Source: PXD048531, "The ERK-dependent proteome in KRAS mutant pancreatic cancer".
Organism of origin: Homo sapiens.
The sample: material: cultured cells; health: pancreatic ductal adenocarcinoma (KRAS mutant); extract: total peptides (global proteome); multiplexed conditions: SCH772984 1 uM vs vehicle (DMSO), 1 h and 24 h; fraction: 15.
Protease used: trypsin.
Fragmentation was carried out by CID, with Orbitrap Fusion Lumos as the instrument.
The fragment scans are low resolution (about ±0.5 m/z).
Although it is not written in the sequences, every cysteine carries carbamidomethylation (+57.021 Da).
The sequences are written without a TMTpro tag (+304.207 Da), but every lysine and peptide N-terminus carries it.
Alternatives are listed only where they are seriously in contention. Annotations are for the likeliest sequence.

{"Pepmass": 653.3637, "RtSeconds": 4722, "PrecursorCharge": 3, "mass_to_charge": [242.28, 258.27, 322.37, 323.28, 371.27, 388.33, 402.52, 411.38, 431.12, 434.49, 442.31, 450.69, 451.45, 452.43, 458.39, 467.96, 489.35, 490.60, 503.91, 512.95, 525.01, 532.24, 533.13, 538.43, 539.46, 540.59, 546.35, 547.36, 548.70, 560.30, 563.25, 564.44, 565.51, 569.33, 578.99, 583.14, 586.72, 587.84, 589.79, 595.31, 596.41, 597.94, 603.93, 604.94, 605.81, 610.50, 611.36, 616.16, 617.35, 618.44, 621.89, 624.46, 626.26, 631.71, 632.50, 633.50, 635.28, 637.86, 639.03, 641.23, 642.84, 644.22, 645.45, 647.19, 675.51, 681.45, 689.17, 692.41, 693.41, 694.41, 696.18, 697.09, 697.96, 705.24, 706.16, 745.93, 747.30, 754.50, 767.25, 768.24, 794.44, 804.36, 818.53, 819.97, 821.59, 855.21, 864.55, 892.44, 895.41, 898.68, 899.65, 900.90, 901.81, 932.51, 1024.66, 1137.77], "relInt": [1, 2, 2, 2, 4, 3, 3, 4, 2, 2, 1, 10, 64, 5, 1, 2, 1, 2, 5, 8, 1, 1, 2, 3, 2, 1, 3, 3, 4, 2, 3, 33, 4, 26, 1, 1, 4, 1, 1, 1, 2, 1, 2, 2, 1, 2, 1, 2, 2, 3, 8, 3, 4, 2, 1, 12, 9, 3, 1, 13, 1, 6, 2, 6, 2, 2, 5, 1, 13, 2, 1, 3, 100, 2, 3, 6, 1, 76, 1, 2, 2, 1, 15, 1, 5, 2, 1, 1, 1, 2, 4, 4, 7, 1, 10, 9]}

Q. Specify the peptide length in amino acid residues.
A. 11 amino acid residues.

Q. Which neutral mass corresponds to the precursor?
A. 1957.069 Da, from (m/z − 1.00728) × 3.

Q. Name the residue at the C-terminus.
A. K = lysine.

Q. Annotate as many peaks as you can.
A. y1+ 451.45; y2+ 564.44; y3+ 693.41; y4+ 821.59; y4++ 411.38; b6+ 1024.66; b6++ 512.95; b7+ 1137.77; b7++ 569.33; b8++ 633.50; b9++ 697.96; b10++ 754.50; y3-H2O+ 675.51; y1+ 13C 452.43; y2+ 13C 565.51; y3+ 13C 694.41

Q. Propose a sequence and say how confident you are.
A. ELSCTELQELK (99%)

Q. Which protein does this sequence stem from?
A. TBC1 domain family member 24 (TBC1D24, Q9ULP9), residues 26 to 36.

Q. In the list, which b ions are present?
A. b6, b7, b8, b9 and b10.

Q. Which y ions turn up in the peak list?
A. y1, y2, y3 and y4.